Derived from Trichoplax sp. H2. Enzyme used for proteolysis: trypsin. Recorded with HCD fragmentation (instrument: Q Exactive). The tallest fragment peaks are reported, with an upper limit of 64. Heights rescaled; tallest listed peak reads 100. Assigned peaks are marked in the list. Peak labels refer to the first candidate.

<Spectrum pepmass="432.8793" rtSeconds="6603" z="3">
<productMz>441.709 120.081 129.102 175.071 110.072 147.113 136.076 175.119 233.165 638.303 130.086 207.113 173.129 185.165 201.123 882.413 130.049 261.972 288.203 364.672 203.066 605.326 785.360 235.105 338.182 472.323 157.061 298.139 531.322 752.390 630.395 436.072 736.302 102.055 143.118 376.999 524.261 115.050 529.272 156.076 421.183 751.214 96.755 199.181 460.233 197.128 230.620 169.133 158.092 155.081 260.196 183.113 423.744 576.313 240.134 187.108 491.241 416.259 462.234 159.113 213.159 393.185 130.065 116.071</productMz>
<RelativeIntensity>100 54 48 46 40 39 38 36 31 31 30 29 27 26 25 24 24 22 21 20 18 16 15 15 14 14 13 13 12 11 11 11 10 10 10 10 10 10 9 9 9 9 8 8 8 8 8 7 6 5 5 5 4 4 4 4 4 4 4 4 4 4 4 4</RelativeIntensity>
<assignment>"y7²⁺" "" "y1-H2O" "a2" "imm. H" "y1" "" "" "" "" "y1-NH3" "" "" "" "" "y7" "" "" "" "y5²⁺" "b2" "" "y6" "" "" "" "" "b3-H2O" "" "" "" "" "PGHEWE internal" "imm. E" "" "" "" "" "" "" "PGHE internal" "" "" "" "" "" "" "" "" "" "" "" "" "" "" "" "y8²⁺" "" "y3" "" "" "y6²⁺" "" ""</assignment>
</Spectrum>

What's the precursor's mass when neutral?
(m/z − 1.00728) × 3 = 1295.616 Da.

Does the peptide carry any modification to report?
The answer is no.

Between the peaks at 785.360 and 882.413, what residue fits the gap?
Subtraction gives 97.053, which matches the residue mass of proline (P) (97.053).

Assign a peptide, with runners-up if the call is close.
#1 DSIVPGHEWEK: 0.99

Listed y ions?
y1, y3, y5, y6, y7 and y8.

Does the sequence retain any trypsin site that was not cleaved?
No, none.

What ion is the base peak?
m/z: 441.709 | Ion: y7²⁺ | Description: the last 7 residues (PGHEWEK), charge 2+

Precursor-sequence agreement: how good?
The m/z should be 432.8788 in theory, so the error is +1.1 ppm.